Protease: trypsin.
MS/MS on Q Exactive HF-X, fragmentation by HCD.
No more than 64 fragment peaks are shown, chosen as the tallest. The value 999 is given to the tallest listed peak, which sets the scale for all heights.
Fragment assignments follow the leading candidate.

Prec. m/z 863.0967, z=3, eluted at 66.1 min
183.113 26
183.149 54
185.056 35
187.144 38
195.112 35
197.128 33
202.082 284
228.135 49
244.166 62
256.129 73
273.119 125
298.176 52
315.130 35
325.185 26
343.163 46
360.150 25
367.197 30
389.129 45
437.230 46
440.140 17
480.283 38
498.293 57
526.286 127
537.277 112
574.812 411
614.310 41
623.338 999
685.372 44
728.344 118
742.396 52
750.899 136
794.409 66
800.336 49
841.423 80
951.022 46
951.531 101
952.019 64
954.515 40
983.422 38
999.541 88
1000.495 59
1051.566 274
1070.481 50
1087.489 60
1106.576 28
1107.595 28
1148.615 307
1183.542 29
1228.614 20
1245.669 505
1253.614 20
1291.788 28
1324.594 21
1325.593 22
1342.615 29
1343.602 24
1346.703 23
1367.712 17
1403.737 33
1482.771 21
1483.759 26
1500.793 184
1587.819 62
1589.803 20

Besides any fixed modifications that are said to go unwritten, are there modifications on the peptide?
Modifications to report: none.

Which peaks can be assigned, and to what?
185.056 -> b2-NH3, 195.112 -> int PP, 202.082 -> b2, 228.135 -> int LN, 256.129 -> int PGT, 273.119 -> b3, 298.176 -> int PLS, 343.163 -> int SPGT, 360.150 -> b4, 389.129 -> int ASDD, 498.293 -> int PLSLS, 526.286 -> y9++, 574.812 -> y10++, 623.338 -> y11++, 728.344 -> y6, 750.899 -> y14++, 794.409 -> y15++, 800.336 -> b8, 841.423 -> y7, 951.022 -> y18++, 951.531 -> y18++ iso1, 954.515 -> y8, 983.422 -> b10-NH3, 999.541 -> y19++, 1051.566 -> y9, 1087.489 -> b11, 1148.615 -> y10, 1245.669 -> y11, 1324.594 -> b14-H2O, 1325.593 -> b14-NH3, 1342.615 -> b14, 1346.703 -> y12, 1403.737 -> y13, 1482.771 -> y14-H2O, 1483.759 -> y14-NH3, 1500.793 -> y14, 1587.819 -> y15

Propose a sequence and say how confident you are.
#1 SNASDDPLSLSPGTPPPLLNNSTHR (prob. 99%)

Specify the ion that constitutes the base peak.
Identity of m/z 623.338: y11++ - the last 11 residues (PPPLLNNSTHR), charge 2+.

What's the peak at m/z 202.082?
m/z 202.082, ion b2, the first 2 residues (SN), charge 1+.